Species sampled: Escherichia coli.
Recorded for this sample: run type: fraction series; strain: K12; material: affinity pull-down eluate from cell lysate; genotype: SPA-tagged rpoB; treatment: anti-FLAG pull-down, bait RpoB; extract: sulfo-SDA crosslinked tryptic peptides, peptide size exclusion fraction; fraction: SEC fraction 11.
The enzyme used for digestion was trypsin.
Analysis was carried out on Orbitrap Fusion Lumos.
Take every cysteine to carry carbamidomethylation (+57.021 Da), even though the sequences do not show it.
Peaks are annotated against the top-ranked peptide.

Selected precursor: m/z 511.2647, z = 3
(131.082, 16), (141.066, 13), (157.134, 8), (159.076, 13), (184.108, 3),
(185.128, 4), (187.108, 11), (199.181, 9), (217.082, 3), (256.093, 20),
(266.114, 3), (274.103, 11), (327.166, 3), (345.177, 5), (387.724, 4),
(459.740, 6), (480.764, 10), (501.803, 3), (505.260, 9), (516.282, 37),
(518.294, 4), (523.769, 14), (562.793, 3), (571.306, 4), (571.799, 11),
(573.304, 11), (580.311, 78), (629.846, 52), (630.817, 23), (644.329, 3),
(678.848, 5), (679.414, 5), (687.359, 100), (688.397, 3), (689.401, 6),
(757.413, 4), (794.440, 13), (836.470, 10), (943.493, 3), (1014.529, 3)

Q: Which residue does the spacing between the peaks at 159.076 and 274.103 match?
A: The distance between the peaks is 115.027, which fits the residue mass of aspartate (D), 115.027.

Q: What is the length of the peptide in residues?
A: Peptide length = 13 residues.

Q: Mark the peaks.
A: 131.082 a2, 141.066 b2-H2O, 159.076 b2, 217.082 internal-TD, 256.093 b3-H2O, 274.103 b3, 387.724 y6++, 480.764 y7++, 505.260 y4, 516.282 y8++, 571.799 y9-NH3++, 580.311 y9++, 629.846 y10++, 644.329 y5-NH3, 678.848 y11-NH3++, 687.359 y11++, 757.413 y6-NH3, 943.493 y7-NH3, 1014.529 y8-NH3

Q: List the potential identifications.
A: GTDVQAWIRGCRL [firm]

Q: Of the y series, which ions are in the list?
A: y4, y6, y7, y8, y9, y10 and y11.

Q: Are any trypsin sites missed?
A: The chain stayed uncut after R9 and R12, which makes 2.